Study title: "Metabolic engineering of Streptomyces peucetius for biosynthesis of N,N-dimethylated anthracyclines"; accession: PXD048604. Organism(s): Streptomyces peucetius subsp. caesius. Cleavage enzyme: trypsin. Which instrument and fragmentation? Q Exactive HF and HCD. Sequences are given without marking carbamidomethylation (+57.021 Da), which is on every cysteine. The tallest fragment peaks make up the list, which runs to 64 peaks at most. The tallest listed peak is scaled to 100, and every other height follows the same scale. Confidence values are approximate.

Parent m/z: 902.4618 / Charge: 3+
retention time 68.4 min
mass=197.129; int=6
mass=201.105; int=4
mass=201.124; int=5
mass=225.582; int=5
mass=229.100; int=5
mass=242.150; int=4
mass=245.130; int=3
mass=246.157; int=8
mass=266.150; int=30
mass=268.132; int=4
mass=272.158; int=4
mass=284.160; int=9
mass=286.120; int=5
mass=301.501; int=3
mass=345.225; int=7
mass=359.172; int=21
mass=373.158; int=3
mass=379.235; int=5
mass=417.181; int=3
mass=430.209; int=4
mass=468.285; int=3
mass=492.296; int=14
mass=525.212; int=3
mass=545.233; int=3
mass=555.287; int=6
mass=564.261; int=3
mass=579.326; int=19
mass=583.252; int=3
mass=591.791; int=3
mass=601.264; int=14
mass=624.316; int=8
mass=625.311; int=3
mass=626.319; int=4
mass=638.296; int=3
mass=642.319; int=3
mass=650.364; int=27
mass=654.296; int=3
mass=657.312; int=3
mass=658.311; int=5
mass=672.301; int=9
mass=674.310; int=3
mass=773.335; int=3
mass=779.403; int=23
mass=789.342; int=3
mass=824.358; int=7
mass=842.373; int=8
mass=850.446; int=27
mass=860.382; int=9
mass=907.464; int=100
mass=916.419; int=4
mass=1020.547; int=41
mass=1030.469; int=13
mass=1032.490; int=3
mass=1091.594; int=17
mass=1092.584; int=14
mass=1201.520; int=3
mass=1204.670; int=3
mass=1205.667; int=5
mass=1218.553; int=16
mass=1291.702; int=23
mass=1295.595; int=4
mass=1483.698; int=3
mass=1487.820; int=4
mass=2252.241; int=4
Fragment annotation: y2 +AR at 246.157; y3 +V at 345.225; y4 +F at 492.296; y5 +S at 579.326; y6 +A at 650.364; y7 +E at 779.403; y8 +A at 850.446; y9 +G at 907.464; y10 +L at 1020.547; y11 +A at 1091.594; y12 +L at 1204.670; y13 +S at 1291.702; y15 +PV at 1487.820; b4 at 417.181; b7 +GSL at 674.310; b8 +D at 789.342; b9 +A at 860.382; b12 +PFN at 1218.553; b3-H2O at 268.132; b9-H2O at 842.373; b12-NH3 at 1201.520; b15-H2O at 1483.698; internal-PV at 197.129; internal-PM-CO at 201.105; internal-SL at 201.124; internal-PM at 229.100; internal-ALG at 242.150; internal-PF at 245.130; internal-PVS-H2O at 266.150; internal-PVS at 284.160; internal-PMG at 286.120; internal-PFN at 359.172; internal-APFN at 430.209; internal-PVSLA at 468.285; internal-PMGSLD at 601.264
Top candidate: STPMGSLDAPFNPVSLALGAEASFVAR 0.70; or STPMGSLDAPFNPVSLAIGAEASFVAR 0.25
Leucine and isoleucine cannot be told apart here.